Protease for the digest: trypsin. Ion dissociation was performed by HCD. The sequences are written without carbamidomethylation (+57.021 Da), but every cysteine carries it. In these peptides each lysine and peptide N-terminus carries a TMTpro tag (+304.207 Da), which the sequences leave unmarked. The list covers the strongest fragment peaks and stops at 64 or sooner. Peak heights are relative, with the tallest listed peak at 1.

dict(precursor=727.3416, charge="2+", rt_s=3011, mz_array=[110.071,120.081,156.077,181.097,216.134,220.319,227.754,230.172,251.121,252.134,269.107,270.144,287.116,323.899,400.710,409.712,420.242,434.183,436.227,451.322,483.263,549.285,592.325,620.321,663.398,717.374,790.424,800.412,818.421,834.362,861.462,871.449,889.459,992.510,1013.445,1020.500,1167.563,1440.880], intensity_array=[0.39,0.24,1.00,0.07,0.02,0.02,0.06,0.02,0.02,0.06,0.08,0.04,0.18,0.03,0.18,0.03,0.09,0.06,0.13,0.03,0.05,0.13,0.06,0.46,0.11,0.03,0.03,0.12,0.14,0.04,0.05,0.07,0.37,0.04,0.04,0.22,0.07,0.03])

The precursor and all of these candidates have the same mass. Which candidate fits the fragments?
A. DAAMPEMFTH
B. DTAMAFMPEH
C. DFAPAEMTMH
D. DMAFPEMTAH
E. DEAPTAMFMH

Candidate E.

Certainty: near certain
Matched peaks: H immonium (110.071), F immonium (120.081), y1 (156.077), APT-H2O internal (252.134), y2-H2O (269.107), APT internal (270.144), y2 (287.116), b1 (420.242), y3 (434.183), b2 (549.285), a3 (592.325), b3 (620.321), b4 (717.374), a5 (790.424), b5-H2O (800.412), b5 (818.421), y7 (834.362), a6 (861.462), b6-H2O (871.449), b6 (889.459), a7 (992.510), b7 (1020.500), b8 (1167.563)